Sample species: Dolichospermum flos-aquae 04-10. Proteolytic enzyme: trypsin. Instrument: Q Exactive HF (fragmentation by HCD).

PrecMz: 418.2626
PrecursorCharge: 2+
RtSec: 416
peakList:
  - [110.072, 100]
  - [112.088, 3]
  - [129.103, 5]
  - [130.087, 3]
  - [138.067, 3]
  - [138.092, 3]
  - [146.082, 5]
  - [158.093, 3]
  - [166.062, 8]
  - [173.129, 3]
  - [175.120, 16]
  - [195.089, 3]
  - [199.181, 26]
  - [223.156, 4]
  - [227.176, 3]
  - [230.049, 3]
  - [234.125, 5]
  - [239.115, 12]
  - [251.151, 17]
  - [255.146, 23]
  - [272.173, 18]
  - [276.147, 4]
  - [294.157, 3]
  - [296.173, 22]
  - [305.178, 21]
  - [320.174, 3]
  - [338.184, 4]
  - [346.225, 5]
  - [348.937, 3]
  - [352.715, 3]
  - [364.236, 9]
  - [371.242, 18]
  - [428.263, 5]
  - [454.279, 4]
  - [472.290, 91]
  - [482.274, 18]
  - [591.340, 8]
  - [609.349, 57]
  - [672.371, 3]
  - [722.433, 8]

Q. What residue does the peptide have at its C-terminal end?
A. R, arginine.

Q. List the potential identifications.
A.
* ILHTVPR 0.99

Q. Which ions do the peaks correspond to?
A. 175.120 is y1+ | 272.173 is y2+ | 371.242 is y3+ | 472.290 is y4+ | 609.349 is y5+ | 305.178 is y5++ | 722.433 is y6+ | 227.176 is b2+ | 364.236 is b3+ | 158.093 is y1-NH3+ | 255.146 is y2-NH3+ | 454.279 is y4-H2O+ | 591.340 is y5-H2O+ | 296.173 is y5-H2O++ | 352.715 is y6-H2O++ | 346.225 is b3-H2O+ | 199.181 is a2+ | 223.156 is internal LH-CO | 239.115 is internal HT | 251.151 is internal LH | 320.174 is internal HTV-H2O | 338.184 is internal HTV | 110.072 is immonium H | 112.088 is immonium R-NH3